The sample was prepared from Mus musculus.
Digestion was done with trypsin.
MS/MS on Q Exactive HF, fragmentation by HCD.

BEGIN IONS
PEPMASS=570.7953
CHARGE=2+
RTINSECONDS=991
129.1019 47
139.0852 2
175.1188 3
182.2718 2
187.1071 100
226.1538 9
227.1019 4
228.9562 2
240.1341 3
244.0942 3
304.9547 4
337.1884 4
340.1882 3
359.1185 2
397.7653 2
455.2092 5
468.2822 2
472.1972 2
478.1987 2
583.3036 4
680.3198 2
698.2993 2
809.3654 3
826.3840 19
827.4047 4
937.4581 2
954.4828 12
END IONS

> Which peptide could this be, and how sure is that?
1. KPELDNEKPA (firm, 99%)

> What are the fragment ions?
y2 (187.1071); b2 (226.1538); b4 (468.2822); b5 (583.3036); b7 (826.3840); b8 (954.4828); b3-H2O (337.1884); b6-NH3 (680.3198); b7-NH3 (809.3654); b8-NH3 (937.4581); PE internal (227.1019); DNE internal (359.1185); PELD internal (455.2092); PELDNE internal (698.2993)

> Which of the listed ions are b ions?
b2, b4, b5, b7 and b8.

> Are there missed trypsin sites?
None present.

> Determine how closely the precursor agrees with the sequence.
Against the calculated m/z of 570.7984, the error is -5.4 ppm.